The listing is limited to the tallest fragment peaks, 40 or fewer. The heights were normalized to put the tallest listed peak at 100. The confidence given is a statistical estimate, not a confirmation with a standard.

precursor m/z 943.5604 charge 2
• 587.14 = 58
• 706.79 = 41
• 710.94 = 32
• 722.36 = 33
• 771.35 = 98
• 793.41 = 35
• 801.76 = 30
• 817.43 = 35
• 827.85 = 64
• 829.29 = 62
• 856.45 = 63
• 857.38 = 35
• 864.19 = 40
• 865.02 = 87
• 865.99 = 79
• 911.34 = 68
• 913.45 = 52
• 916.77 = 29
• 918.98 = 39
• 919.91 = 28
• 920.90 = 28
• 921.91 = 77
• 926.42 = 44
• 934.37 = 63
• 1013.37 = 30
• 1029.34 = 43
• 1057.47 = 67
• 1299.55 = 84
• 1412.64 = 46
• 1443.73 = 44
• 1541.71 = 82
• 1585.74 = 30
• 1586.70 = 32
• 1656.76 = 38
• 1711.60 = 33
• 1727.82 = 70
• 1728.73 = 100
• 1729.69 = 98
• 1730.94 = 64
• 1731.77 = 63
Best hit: (+229.16)-AAAGK(+229.16)AELELELGR (very strong)
Modified residues: a TMT 6/10/11-plex tag on the N-terminus and a TMT 6/10/11-plex tag on K5 | Calculated mass: 1885.1039 Da | Mass error: +1.3 ppm | Explained intensity: 44% | From protein: Plectin (PLEC, Q15149) | Protein's organism: Homo sapiens | Measured neutral mass: 1885.106 Da | Residues the ladder does not order: G4-K5, A6-E7, L8-E9
Annotated peaks: 587.14 = y5, 706.79 = b10 2+, 722.36 = y11 2+, 771.35 = b11 2+, 793.41 = y13 2+, 827.85 = b12 2+, 829.29 = y7, 856.45 = b13 2+, 934.37 = parent-H2O 2+, 1029.34 = y9, 1057.47 = b7, 1299.55 = b9, 1412.64 = b10, 1443.73 = y11, 1541.71 = b11, 1585.74 = y13, 1586.70 = y13 isotope

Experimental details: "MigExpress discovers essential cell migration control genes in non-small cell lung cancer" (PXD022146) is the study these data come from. Source species: Homo sapiens. The peptides result from digestion with trypsin. The mass spectrometer used was Orbitrap Fusion Lumos, with CID as the fragmentation method. The fragment scans are low resolution (about ±0.5 m/z).